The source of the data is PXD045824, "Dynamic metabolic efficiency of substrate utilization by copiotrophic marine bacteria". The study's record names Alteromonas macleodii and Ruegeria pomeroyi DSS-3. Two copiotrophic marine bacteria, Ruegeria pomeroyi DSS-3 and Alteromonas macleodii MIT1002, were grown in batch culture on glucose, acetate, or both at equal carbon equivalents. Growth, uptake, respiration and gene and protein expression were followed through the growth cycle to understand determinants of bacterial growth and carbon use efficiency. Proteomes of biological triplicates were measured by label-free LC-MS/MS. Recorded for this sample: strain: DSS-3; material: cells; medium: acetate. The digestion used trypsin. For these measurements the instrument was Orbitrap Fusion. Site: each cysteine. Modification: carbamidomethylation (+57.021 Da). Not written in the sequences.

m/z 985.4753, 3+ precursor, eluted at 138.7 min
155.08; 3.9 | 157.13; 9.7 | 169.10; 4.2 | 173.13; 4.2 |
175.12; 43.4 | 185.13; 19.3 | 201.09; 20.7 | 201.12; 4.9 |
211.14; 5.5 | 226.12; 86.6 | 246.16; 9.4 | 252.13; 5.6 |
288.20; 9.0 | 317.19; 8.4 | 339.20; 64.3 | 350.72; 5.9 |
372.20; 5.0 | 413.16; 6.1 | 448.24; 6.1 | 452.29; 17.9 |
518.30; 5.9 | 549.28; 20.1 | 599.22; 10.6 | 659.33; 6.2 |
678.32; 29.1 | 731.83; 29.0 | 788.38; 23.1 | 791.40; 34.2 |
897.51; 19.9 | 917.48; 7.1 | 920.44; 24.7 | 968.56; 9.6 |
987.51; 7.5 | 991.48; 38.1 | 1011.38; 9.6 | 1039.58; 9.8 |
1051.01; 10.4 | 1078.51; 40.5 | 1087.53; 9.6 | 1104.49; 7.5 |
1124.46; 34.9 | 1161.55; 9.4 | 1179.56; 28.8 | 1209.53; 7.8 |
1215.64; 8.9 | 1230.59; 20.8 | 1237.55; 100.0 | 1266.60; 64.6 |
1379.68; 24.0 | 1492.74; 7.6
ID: MTDGGHPAEDLLPQLLSTSAELETMAAR, confident
Mods: none
Calculated monoisotopic mass: 2953.4161 Da
Precursor mass error: -4.1 ppm
Matched intensity: 81%
Organism: Ruegeria pomeroyi
Neutral mass: 2953.404 Da
Assigned peaks:
mz,ion
169.10,internal-PA
173.13,internal-LS-CO
175.12,y1
201.09,internal-AE
201.12,internal-LS
211.14,internal-LP
226.12,internal-PQ
246.16,y2
317.19,y3
339.20,internal-LPQ
413.16,internal-PAED
448.24,y4
452.29,internal-LLPQ
549.28,y5
599.22,b6
678.32,y6
731.83,b14(2+)
788.38,b15(2+)
791.40,y7
920.44,y8
991.48,y9
1011.38,b10
1078.51,y10
1124.46,b11
1161.55,y11-H2O
1179.56,y11
1237.55,b12
1266.60,y12
1379.68,y13
1492.74,y14